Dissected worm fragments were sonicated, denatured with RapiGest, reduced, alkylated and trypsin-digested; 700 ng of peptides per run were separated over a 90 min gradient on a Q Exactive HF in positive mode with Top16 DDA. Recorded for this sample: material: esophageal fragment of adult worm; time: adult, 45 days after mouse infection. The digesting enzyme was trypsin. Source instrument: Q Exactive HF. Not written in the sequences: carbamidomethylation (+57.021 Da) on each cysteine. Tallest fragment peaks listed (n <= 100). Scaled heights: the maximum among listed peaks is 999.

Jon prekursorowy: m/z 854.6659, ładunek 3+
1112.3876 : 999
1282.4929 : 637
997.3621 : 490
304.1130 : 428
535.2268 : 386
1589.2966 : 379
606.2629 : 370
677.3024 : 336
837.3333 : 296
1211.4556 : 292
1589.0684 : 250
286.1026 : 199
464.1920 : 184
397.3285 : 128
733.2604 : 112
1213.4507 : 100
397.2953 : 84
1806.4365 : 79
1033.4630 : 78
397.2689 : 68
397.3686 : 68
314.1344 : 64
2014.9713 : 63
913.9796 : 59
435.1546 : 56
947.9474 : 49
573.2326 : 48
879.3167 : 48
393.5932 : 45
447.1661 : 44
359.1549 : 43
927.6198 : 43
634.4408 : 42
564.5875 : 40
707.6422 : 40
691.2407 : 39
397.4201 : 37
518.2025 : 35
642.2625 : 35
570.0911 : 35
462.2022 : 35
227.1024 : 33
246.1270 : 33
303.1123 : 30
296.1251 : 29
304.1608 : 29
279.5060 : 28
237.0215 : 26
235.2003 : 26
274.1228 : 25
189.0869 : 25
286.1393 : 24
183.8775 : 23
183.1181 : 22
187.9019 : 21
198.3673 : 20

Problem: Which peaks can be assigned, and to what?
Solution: y2 (304.1608); y3 (464.1920); y4 (535.2268); y5 (606.2629); y6 (677.3024); y7 (837.3333); y8 (997.3621); y9 (1112.3876); y10 (1211.4556); y11 (1282.4929); b2 (189.0869); b3 (304.1130); b4 (435.1546); b8 (879.3167); y3-17 (447.1661); y4-17 (518.2025); b3-18 (286.1026); PE internal (227.1024); CI-28 internal (246.1270); CI internal (274.1228); AVD internal (286.1393); PES-18 internal (296.1251); CAA internal (303.1123); PES internal (314.1344); PESMQ internal (573.2326); PESMQC internal (733.2604)

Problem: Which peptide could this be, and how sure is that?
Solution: STDMPESMQCIAVDCCAAACER
Certainty: confident

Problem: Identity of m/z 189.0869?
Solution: mz=189.0869; ion=b2; description=the first 2 residues (ST), charge 1+

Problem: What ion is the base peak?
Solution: The peak at m/z 1112.3876 comes from y9, that is, the last 9 residues (DCCAAACER), charge 1+.

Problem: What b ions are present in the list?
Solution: b2, b3, b4 and b8.